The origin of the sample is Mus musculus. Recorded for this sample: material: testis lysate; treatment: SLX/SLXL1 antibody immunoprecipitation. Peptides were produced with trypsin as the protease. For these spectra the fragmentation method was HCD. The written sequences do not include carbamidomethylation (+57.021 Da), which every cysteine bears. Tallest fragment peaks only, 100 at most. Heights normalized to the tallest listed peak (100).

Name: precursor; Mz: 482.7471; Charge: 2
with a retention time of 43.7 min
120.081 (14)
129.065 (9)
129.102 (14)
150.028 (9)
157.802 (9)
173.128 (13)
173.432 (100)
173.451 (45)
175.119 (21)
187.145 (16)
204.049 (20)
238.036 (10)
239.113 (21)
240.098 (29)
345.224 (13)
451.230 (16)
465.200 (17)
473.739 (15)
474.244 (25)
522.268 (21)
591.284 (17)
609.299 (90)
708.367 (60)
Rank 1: QQVSAFER - high
Mods: none
Elemental formula: C41H65N13O14
Calculated monoisotopic mass: 963.4774 Da
Matched intensity: 50%
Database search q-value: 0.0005
From protein: Acrosomal protein KIAA1210 (Kiaa1210, E9Q0C6)
Position in protein: 852-859
Stretches of unproven order: F6-E7
Identified fragments: 120.081 -> imm F, 175.119 -> y1, 239.113 -> b2-H2O, 240.098 -> b2-NH3, 451.230 -> y3, 473.739 -> prec-H2O²⁺, 522.268 -> y4, 591.284 -> y5-H2O, 609.299 -> y5, 708.367 -> y6